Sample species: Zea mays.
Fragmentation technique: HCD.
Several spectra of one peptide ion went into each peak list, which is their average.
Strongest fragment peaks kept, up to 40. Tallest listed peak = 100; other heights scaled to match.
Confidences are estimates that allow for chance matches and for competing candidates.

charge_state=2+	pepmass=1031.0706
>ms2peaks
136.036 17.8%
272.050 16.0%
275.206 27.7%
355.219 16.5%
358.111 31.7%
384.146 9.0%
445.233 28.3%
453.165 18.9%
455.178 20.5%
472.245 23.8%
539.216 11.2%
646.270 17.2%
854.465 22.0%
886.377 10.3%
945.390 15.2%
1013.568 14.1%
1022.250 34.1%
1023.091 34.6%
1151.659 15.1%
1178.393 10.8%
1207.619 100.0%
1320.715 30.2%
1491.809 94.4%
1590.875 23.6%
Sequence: ALTNAVGNLGITGAYAEAVKK
Conf.: 90%
Modified residues: none; Theoretical neutral mass: 2060.1266 Da; Share of listed intensity explained: 26%; Bond coverage: 4 of 20; Residues whose order the peaks leave open: A1-A5, G7-L9, G10-V19
Explained peaks:
1491.809  y15
275.206  y2
1590.875  y16
854.465  b9